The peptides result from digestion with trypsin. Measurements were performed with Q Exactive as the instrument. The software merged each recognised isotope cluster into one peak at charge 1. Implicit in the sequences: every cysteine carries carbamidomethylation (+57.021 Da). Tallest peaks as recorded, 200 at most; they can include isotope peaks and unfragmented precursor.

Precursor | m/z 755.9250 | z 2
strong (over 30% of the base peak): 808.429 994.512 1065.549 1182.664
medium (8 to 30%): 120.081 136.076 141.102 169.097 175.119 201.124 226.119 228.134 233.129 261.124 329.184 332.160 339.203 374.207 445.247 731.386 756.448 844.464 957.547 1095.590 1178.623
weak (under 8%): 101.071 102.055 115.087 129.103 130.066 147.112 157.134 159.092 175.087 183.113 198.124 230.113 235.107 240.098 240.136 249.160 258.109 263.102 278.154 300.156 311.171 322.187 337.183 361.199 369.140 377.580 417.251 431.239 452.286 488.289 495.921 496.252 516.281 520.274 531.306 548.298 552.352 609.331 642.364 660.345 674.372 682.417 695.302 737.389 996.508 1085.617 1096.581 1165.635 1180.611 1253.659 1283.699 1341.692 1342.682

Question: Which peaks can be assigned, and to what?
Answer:
- 1182.66: y10
- 844.46: y7
- 731.39: y6
- 228.13: b3
- 957.55: y8
- 329.18: b4
- 175.12: y1
- 339.20: int PQL
- 101.07: a2
- 159.09: imm W
- 1283.70: y11
- 660.35: y5
- 311.17: b4-H2O
- 1165.64: y10-NH3
- 531.31: y4
- 1085.62: y9
- 642.36: y11++
- 300.16: int EAV
- 361.20: y2
- 452.29: int PQLL
- 102.06: imm E

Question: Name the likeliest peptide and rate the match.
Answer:
1. GAVTPQLLAEAVWR (very strong)

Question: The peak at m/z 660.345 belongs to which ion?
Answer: The peak at m/z 660.345 is the ion y5, which here means the last 5 residues (EAVWR), charge 1+.

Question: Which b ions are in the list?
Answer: b3 and b4.

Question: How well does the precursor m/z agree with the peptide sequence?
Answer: Calculated m/z: 755.9225; error: +3.4 ppm.

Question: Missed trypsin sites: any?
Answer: It has none.